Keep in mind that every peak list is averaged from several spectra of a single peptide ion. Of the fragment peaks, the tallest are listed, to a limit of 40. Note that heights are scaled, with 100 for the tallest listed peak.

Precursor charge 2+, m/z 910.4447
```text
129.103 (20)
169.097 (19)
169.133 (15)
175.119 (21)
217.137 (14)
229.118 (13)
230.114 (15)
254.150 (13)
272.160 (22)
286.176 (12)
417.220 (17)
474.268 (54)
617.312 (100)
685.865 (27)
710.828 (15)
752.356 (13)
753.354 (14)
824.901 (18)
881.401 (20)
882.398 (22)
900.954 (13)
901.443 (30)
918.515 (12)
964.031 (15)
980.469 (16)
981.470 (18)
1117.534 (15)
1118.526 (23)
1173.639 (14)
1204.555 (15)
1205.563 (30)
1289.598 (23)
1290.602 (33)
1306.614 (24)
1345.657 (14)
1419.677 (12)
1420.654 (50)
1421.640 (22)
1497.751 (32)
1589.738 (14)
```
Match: GITI[Oxidation]NTSHVEYDTPTR [almost certain]
Modifications: oxidation on I4
Formula: C77H122N22O29
Monoisotopic mass: 1818.8748 Da
Explained intensity: 29%
Bond coverage: 8 of 15
Stretches of unproven order: G1-T3, I4-T6, Y11-D12, T13-T15
Peak identities: 474.268 y4+ | 901.443 precursor-H2O++ | 272.160 b3+ | 882.398 y7+ isotope | 175.119 y1+ | 881.401 y7+ | 981.470 y8+ isotope | 980.469 y8+ | 1117.534 y9+ | 1204.555 y10+ | 254.150 b3-H2O+ | 752.356 y6+

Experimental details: Biological source: Escherichia coli. The method of fragmentation was HCD.